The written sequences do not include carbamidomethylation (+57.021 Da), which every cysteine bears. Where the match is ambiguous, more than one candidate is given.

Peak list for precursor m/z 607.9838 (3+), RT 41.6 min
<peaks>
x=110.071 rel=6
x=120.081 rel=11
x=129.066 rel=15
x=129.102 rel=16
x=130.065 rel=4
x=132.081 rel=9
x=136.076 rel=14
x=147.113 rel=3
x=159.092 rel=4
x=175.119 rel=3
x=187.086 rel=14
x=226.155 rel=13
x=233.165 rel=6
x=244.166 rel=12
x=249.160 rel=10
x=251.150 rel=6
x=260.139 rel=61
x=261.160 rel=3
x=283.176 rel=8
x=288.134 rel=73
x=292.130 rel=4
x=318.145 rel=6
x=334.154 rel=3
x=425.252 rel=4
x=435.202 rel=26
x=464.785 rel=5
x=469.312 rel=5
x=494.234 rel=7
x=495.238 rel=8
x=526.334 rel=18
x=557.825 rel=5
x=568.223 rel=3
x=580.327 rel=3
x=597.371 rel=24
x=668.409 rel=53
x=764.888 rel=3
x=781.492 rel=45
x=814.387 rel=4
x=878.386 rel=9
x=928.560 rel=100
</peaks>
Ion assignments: y1-H2O 129.102, imm(Y) 136.076, a2 249.160, y7 878.386, y7-CH4SO 814.387, y1 147.113, y4 568.223
Possible peptides:
  IYQIAKNLPNVCNM(ox)K	0.90
Mods: oxidation on M14
Formula: C79H132N22O23S2
Calculated monoisotopic mass: 1820.9277 Da
Bonds covered: 3 of 14
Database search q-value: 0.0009
Measured neutral mass: 1820.930 Da
Residues the ladder does not order: I1-L8, P9-V11, C12-M14
Probably mixed in: TWFIAAGPKPK, charge 2, m/z 608.35; its peaks: y2 244.166, b2 288.134, b3 435.202, y4 469.312, y5 526.334, y6 597.371, y7 668.409, y8 781.492, y9 928.560

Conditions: Sample details: organism: Brassica napus; material: rapeseed protein isolate; extract: alkaline extraction, acid precipitation, soluble at pH 7.2, ultrafiltration 3 kDa. Digestion enzyme: trypsin. Spectra were recorded on Orbitrap Exploris 480 using HCD fragmentation.